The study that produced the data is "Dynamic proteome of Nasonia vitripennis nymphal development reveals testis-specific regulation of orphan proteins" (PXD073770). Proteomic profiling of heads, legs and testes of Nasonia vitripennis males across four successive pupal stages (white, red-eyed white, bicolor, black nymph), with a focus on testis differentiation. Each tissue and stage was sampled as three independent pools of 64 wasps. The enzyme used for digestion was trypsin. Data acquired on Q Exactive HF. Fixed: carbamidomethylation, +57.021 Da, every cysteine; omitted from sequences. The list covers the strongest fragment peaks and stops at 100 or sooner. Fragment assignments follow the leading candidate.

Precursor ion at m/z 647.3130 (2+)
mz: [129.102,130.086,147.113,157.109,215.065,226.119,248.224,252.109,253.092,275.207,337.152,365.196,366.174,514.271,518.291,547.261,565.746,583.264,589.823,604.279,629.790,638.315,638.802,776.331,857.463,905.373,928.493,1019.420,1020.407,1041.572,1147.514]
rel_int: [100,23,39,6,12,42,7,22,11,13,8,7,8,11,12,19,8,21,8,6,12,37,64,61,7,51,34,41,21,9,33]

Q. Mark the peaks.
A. {"129.10": "y1-H2O", "638.80": "precursor-NH3++", "776.33": "b7", "905.37": "b8", "1019.42": "b9", "147.11": "y1", "1147.51": "b10", "130.09": "y1-NH3", "547.26": "b4", "275.21": "y2", "518.29": "y4", "565.75": "b10-NH3++", "604.28": "b5"}

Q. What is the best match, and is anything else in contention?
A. RFNEGGDENKK (high)
Further peaks fit a co-eluting peptide: NHIASQKPQNR (2+), giving b2 252.11, y4 514.27, y7 857.46, y8 928.49, y9 1041.57